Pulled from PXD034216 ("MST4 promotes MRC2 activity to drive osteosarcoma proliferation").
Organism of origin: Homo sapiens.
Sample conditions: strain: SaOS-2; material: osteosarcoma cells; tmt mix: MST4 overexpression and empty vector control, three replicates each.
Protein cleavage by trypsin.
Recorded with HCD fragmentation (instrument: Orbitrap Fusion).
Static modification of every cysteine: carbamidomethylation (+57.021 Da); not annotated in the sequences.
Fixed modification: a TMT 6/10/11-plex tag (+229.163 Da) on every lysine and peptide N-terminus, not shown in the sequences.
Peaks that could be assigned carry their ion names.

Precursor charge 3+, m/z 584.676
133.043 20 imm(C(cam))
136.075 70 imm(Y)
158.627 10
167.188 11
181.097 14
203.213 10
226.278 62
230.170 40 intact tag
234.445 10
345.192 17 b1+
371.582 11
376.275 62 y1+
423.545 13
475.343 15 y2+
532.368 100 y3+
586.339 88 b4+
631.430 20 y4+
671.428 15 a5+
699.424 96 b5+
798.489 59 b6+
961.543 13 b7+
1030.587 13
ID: DLGAIVYCVGVK
How sure: confident, 99%
Molecular formula: C74[13C]8H136N16[15N]2O21S | Calculated mass: 1751.0057 Da | Matched intensity: 80% | Residues the ladder does not order: L2-A4